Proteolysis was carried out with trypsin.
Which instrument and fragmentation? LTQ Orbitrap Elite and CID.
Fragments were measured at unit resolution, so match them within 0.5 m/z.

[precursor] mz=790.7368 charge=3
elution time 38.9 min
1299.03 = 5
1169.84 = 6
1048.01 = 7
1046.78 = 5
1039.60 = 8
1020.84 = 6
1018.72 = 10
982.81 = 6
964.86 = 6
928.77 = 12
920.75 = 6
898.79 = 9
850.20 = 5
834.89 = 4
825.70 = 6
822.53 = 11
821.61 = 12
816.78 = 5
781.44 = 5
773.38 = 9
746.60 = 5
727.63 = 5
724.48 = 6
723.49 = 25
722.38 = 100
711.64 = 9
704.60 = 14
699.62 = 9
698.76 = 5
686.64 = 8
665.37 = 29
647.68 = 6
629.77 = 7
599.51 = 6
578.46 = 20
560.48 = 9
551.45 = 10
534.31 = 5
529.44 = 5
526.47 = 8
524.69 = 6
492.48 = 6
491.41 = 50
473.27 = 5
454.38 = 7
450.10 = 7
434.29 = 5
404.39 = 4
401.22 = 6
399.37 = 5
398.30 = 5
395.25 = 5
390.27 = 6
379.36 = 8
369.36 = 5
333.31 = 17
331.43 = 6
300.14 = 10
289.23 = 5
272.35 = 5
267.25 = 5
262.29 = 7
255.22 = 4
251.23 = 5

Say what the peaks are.
333.31 y3 +TGR | 434.29 y4 +T | 491.41 y5 +G | 578.46 y6 +S | 665.37 y7 +S | 722.38 y8 +G | 821.61 y9 +V | 1020.84 y21²⁺ | 331.43 b3 +KTT | 599.51 b6 +NGP | 300.14 b6²⁺ | 898.79 b9 +VSL | 704.60 y8-H2O | 1018.72 y11-H2O | 560.48 y6-H2O or y12-H2O²⁺ | 492.48 y5 M+1 | 723.49 y8 M+1

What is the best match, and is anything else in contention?
KTTNGPVSLFSTTNTVGSSGTTGR
Posterior probability: 0.99
Not ruled out: -

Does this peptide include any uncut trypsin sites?
Yes; the enzyme missed 1, after K1.

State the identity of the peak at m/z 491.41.
The peak at m/z 491.41 is assigned to y5, which represents the last 5 residues (GTTGR), charge 1+.

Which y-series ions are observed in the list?
y3, y4, y5, y6, y7, y8, y9 and y21.